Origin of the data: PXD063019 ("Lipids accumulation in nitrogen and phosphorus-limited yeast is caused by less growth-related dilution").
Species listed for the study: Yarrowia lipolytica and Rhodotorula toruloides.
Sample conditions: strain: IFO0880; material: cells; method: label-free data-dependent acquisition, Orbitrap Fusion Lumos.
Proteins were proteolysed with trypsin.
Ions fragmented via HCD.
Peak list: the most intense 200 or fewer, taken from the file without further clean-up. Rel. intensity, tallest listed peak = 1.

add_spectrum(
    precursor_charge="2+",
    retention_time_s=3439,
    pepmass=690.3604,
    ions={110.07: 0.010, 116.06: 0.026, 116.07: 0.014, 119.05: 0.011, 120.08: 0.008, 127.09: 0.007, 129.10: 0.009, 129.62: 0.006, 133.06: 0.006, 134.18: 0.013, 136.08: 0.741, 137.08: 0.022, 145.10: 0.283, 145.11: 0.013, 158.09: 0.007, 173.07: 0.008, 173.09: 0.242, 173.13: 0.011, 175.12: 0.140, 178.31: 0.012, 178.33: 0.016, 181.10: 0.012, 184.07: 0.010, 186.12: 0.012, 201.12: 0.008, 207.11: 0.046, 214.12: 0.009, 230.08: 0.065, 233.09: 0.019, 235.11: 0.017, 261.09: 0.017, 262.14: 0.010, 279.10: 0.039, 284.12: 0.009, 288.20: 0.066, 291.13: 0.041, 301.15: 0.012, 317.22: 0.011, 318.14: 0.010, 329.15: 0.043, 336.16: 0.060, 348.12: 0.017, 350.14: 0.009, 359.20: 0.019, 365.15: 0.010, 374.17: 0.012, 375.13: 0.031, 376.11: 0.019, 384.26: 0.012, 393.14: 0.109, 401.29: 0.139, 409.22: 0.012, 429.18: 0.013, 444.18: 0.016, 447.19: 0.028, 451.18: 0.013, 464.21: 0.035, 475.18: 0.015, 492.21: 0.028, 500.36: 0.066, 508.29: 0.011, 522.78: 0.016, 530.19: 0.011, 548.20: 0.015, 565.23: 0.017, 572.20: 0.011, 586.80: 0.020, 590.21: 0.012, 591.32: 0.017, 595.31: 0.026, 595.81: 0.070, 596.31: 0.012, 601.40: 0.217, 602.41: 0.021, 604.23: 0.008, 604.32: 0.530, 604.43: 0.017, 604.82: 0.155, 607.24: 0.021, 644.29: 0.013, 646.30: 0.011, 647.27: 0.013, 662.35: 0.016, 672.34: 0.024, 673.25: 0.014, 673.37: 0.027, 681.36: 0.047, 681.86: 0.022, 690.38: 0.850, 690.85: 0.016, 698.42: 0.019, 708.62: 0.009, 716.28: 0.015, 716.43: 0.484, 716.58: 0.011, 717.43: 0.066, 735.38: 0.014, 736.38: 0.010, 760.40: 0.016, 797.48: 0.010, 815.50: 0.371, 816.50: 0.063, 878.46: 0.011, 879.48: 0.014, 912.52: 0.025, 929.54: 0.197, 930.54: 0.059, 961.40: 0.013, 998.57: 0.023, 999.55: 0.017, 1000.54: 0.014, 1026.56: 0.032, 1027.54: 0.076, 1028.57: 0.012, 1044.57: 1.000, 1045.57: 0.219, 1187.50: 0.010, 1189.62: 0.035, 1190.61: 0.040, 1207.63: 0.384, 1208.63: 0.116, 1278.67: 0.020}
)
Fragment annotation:
mz,ion
175.12,y1
288.20,y2
401.29,y3
500.36,y4
601.40,y5
716.43,y6
815.50,y7
929.54,y8
1044.57,y9
522.78,y9²⁺
1207.63,y10
604.32,y10²⁺
1278.67,y11
173.09,b2
336.16,b3
451.18,b4
565.23,b5
158.09,y1-NH3
384.26,y3-NH3
698.42,y6-H2O
912.52,y8-NH3
1026.56,y9-H2O
1027.54,y9-NH3
1189.62,y10-H2O
1190.61,y10-NH3
595.31,y10-H2O²⁺
595.81,y10-NH3²⁺
318.14,b3-H2O
548.20,b5-NH3
647.27,b6-NH3
145.10,a2
681.36,precursor-H2O²⁺
173.13,internal TV-CO
186.12,internal NV-CO
201.12,internal TV
207.11,internal AY-CO
214.12,internal NV
230.08,internal DN
235.11,internal AY
279.10,internal YD
329.15,internal DNV
350.14,internal AYD
393.14,internal YDN
492.21,internal YDNV
136.08,imm. Y
137.08,imm. Y+i
596.31,y10-NH3²⁺+i
602.41,y5+i
604.82,y10²⁺+i
681.86,precursor-H2O²⁺+i
717.43,y6+i
816.50,y7+i
930.54,y8+i
1045.57,y9+i
1208.63,y10+i
Proposed sequence: TAYDNVDTVLIR
Est. probability: 0.99
Lower-ranked matches: none close
Calculated monoisotopic mass: 1378.7092 Da; Mass error: -2.2 ppm; Share of listed intensity explained: 78%; Bond coverage: 11 of 11; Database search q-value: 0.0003; Measured neutral mass: 1378.706 Da; Order not shown by the fragments: none